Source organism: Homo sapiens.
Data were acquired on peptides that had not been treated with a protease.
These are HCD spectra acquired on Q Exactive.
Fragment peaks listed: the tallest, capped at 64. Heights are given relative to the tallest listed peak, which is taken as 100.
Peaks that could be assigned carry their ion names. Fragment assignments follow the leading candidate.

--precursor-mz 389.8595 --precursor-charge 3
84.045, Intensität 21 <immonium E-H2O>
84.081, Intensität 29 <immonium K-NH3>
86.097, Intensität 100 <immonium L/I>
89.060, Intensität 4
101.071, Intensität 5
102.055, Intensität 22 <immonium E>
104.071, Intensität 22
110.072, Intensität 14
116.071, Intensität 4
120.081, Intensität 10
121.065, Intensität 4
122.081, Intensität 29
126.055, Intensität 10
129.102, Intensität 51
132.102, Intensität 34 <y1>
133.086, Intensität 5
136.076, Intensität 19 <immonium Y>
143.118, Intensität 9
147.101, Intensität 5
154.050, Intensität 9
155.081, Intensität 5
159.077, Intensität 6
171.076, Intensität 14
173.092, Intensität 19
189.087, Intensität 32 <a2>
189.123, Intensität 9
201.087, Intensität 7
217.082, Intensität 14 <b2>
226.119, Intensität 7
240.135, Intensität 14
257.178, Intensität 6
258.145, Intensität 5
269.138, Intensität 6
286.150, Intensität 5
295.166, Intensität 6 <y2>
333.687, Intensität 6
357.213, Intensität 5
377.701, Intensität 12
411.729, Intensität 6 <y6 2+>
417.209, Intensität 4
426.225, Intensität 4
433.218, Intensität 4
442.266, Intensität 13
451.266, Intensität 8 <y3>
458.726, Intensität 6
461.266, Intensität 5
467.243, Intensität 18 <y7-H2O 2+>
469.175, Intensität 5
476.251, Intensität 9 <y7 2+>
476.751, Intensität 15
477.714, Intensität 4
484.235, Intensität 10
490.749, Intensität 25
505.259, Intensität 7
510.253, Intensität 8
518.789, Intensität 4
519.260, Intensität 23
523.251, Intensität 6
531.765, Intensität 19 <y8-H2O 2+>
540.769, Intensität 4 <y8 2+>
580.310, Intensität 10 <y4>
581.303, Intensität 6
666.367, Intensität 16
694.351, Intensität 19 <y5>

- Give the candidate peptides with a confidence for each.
  1. SEEKNERYL: 99%

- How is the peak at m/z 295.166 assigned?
  What appears at m/z 295.166 is y2, namely the last 2 residues (YL), charge 1+.

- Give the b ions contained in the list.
  b2.

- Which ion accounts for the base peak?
  m/z: 86.097 | Ion: immonium L/I | Description: the immonium ion of leucine or isoleucine